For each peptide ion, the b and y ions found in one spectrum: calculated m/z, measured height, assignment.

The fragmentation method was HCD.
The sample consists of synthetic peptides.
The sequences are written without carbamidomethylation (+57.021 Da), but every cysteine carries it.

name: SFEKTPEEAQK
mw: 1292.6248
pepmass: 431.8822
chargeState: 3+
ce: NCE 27
data:
- [147.113, 0.15, "y1"]
- [235.108, 0.37, "b2"]
- [275.171, 0.06, "y2"]
- [297.150, 0.06, "b5^2"]
- [345.676, 0.01, "b6^2"]
- [346.208, 0.19, "y3"]
- [351.177, 0.28, "y6^2"]
- [364.150, 0.03, "b3"]
- [401.701, 0.06, "y7^2"]
- [465.748, 0.28, "y8^2"]
- [475.251, 0.31, "y4"]
- [492.245, 0.04, "b4"]
- [530.269, 0.53, "y9^2"]
- [593.293, 0.10, "b5"]
- [603.804, 0.28, "y10^2"]
- [604.294, 0.30, "y5"]
- [701.346, 1.00, "y6"]
- [802.394, 0.51, "y7"]
- [819.388, 0.02, "b7"]
- [930.489, 0.04, "y8"]

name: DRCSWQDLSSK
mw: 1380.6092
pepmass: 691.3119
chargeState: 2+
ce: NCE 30
data:
- [147.113, 0.23, "y1"]
- [234.145, 0.40, "y2"]
- [272.135, 0.06, "b2"]
- [321.177, 0.41, "y3"]
- [353.142, 0.01, "b5^2"]
- [417.172, 0.03, "b6^2"]
- [432.166, 0.03, "b3"]
- [434.261, 0.43, "y4"]
- [474.685, 0.11, "b7^2"]
- [519.198, 0.06, "b4"]
- [531.227, 0.02, "b8^2"]
- [549.288, 0.14, "y5"]
- [574.743, 0.05, "b9^2"]
- [633.798, 0.68, "y10^2"]
- [677.346, 0.05, "y6"]
- [705.277, 0.15, "b5"]
- [833.336, 0.26, "b6"]
- [863.426, 0.04, "y7"]
- [948.363, 1.00, "b7"]
- [950.458, 0.04, "y8"]
- [1061.447, 0.31, "b8"]
- [1110.488, 0.06, "y9"]
- [1148.479, 0.28, "b9"]
- [1235.511, 0.15, "b10"]

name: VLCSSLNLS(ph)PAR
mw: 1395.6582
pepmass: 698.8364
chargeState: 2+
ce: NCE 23
data:
- [175.119, 0.10, "y1"]
- [213.160, 0.34, "b2"]
- [343.209, 0.19, "y3"]
- [373.190, 0.39, "b3"]
- [460.222, 0.09, "b4"]
- [510.207, 0.37, "y4"]
- [547.254, 0.05, "b5"]
- [592.760, 1.00, "y10^2"]
- [623.291, 0.14, "y5"]
- [660.339, 0.08, "b6"]
- [737.334, 0.32, "y6"]
- [774.381, 0.08, "b7"]
- [850.418, 0.23, "y7"]
- [887.466, 0.15, "b8"]
- [937.450, 0.29, "y8"]
- [1024.482, 0.60, "y9"]
- [1184.513, 0.52, "y10"]

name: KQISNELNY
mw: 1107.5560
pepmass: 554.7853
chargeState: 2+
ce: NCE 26
data:
- [182.081, 1.00, "y1"]
- [296.124, 0.52, "y2"]
- [350.685, 0.12, "b6^2"]
- [370.245, 0.25, "b3"]
- [409.208, 0.06, "y3"]
- [571.320, 0.17, "b5"]
- [700.362, 0.96, "b6"]
- [813.446, 0.92, "b7"]
- [927.489, 0.66, "b8"]

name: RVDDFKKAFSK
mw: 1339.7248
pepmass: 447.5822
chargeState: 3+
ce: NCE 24
data:
- [147.113, 0.06, "y1"]
- [234.145, 0.03, "y2"]
- [290.676, 0.04, "y5^2"]
- [354.724, 0.04, "y6^2"]
- [371.204, 0.07, "b3"]
- [381.213, 0.02, "y3"]
- [428.258, 1.00, "y7^2"]
- [445.248, 0.04, "b7^2"]
- [452.250, 0.08, "y4"]
- [480.767, 0.03, "b8^2"]
- [485.771, 0.10, "y8^2"]
- [486.231, 0.64, "b4"]
- [554.301, 0.04, "b9^2"]
- [580.345, 0.12, "y5"]
- [597.817, 0.09, "b10^2"]
- [633.299, 0.07, "b5"]
- [708.440, 0.01, "y6"]
- [761.394, 0.04, "b6"]

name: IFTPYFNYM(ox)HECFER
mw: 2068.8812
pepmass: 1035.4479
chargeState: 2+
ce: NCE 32
data:
- [175.119, 0.14, "y1"]
- [261.160, 0.53, "b2"]
- [362.207, 0.15, "b3"]
- [451.230, 0.05, "y3"]
- [611.261, 0.27, "y4"]
- [651.255, 0.14, "y9^2"]
- [724.790, 0.31, "y10^2"]
- [740.303, 0.20, "y5"]
- [806.321, 0.08, "y11^2"]
- [854.848, 1.00, "y12^2"]
- [877.362, 0.31, "y6"]
- [905.372, 0.35, "y13^2"]
- [1024.397, 0.08, "y7"]
- [1187.461, 0.07, "y8"]
- [1301.504, 0.16, "y9"]
- [1448.572, 0.17, "y10"]
- [1708.688, 0.14, "y12"]

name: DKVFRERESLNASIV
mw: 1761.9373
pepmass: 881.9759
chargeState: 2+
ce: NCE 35
data:
- [118.086, 0.02, "y1"]
- [231.170, 0.06, "y2"]
- [244.129, 0.13, "b2"]
- [343.198, 0.05, "b3"]
- [466.259, 0.05, "b7^2"]
- [530.780, 0.04, "b8^2"]
- [630.838, 0.05, "b10^2"]
- [646.367, 0.04, "b5"]
- [687.860, 0.14, "b11^2"]
- [710.881, 0.05, "y12^2"]
- [723.378, 0.06, "b12^2"]
- [760.415, 0.03, "y13^2"]
- [766.894, 0.19, "b13^2"]
- [775.410, 0.11, "b6"]
- [823.436, 0.11, "b14^2"]
- [824.462, 1.00, "y14^2"]
- [832.441, 0.61, "y8"]
- [988.542, 0.06, "y9"]
- [1117.585, 0.05, "y10"]

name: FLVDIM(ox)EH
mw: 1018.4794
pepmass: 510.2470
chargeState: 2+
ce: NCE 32
data:
- [156.077, 0.38, "y1"]
- [261.160, 0.72, "b2"]
- [285.119, 0.27, "y2"]
- [360.228, 0.02, "b3"]
- [380.171, 0.03, "y6^2"]
- [432.155, 0.32, "y3"]
- [545.239, 0.33, "y4"]
- [660.266, 0.68, "y5"]
- [759.334, 1.00, "y6"]
- [872.418, 0.13, "y7"]